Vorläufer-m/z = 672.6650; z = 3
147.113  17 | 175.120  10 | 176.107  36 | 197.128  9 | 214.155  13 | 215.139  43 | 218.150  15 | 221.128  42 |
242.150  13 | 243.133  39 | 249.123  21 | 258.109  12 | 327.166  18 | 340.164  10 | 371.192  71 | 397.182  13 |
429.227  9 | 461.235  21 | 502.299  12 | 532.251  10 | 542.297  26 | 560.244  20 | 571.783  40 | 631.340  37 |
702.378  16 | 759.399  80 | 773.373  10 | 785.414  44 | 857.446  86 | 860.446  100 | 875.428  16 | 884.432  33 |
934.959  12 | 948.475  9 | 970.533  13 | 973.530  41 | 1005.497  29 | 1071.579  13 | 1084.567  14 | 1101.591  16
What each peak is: y8 = 857.446; a2 = 221.128; y18^2 = 884.432; b2 = 249.123; y18-18^2 = 875.428; int(ASHT) = 397.182; y10 = 1071.579; y9 = 970.533; int(EAG) = 258.109; y19^2 = 934.959; y1 = 175.120; y8^2 = 429.227
Match: FTGTDAGASHTIPSEAGQIR [90%]
Mods: none
Elemental formula: C85H134N26O31
Theoretical neutral mass: 2014.9708 Da
Cleavages seen: 6 of 19
Neutral mass: 2014.973 Da
Peptide ends: one end was not made by the enzyme
Order taken from the database: G3-H10, P13-I19

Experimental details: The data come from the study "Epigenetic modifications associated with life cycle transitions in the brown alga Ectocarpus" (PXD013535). Derived from Ectocarpus siliculosus. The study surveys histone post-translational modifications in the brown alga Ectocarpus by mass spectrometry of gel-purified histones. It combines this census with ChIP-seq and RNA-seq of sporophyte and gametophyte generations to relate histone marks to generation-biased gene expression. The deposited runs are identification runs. Sample details: strain: Ec32; material: histones from isolated nuclei; extract: acid-extracted histones, SDS-PAGE gel band, protease digest. Digestion of the proteins employed trypsin. Fragmentation by HCD; spectra measured on Q Exactive HF-X.